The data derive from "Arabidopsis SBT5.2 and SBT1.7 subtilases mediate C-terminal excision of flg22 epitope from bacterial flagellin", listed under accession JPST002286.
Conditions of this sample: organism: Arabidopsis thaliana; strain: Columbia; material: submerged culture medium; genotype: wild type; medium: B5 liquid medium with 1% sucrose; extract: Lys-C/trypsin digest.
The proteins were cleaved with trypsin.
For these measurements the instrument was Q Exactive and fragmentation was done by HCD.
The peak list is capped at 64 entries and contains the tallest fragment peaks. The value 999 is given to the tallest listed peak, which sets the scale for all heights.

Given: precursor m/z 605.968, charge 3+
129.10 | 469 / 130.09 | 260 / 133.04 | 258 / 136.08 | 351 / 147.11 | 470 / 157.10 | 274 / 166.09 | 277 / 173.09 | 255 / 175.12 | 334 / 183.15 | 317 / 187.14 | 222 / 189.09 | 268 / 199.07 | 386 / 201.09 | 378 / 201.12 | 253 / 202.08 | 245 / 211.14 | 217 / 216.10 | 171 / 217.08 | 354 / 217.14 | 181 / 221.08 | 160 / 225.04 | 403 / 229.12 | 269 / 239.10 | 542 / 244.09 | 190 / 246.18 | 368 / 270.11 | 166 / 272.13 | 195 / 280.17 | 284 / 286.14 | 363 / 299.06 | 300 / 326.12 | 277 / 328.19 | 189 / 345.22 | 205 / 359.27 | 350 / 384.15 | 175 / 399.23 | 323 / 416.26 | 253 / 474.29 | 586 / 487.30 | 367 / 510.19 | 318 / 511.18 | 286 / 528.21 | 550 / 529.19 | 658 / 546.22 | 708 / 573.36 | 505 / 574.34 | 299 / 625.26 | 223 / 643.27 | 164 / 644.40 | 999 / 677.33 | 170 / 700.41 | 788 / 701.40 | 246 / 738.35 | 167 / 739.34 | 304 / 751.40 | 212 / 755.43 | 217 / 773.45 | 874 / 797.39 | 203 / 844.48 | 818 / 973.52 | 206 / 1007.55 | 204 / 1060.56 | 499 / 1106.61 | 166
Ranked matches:
- QDSNTPLSEAEAVDLVK | 99%
PTMs: none
Cleavages seen: 13 of 16
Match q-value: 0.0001
From protein: Proteasome subunit beta type-1 (PBF1, P42742)
Observed mass: 1814.882 Da
Order not shown by the fragments: Q1-D2, S3-T5
Marked peaks:
- y1-H2O, 129.10
- y1-NH3, 130.09
- y1, 147.11
- EA-CO internal, 173.09
- PL-CO internal, 183.15
- SE-CO internal, 189.09
- SE-H2O internal, 199.07
- EA internal, 201.09
- LS internal, 201.12
- SN internal, 202.08
- PL internal, 211.14
- a2, 216.10
- SE internal, 217.08
- DL internal, 229.12
- b2, 244.09
- y2, 246.18
- AEA internal, 272.13
- AVD internal, 286.14
- VDL internal, 328.19
- y3, 359.27
- TPLS internal, 399.23
- y4, 474.29
- b5-H2O, 528.21
- b5-NH3, 529.19
- b5, 546.22
- y5, 573.36
- b6-H2O, 625.26
- b6, 643.27
- y6, 644.40
- b7-H2O, 738.35
- y7-H2O, 755.43
- y7, 773.45
- y8, 844.48
- y9, 973.52
- y10, 1060.56